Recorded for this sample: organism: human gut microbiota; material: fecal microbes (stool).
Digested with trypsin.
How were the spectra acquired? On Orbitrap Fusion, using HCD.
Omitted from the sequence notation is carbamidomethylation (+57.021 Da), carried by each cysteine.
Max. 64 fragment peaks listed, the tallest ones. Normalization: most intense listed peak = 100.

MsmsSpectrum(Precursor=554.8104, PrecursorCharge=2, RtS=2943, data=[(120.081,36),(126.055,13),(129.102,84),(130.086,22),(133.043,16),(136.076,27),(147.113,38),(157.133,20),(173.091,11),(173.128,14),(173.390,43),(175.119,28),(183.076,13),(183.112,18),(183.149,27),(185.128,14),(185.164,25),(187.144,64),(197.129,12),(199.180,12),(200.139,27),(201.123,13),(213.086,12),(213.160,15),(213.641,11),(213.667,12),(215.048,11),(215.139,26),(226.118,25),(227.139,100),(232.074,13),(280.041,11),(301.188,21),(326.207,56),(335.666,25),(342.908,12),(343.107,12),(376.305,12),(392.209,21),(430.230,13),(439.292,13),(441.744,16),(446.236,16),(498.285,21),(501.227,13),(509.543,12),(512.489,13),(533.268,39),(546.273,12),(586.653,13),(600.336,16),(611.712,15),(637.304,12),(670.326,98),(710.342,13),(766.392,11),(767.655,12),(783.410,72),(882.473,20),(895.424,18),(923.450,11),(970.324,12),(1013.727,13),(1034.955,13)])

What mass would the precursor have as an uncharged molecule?
Evaluating 2 × (m/z − 1.00728) gives 1107.606 Da.

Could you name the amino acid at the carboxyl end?
K (lysine).

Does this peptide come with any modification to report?
Yes, modified as follows: acetylation on the N-terminus.

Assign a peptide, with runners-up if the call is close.
[+42.0106]-ALVLHSGAGNK
How sure: secure

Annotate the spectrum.
  129.10 y1-H2O
  130.09 y1-NH3
  147.11 y1
  227.14 b2
  326.21 b3
  335.67 y7²⁺
  392.21 y8²⁺
  439.29 b4
  441.74 y9²⁺
  446.24 y5
  498.29 y10²⁺
  533.27 y6
  670.33 y7
  766.39 y8-NH3
  783.41 y8
  882.47 y9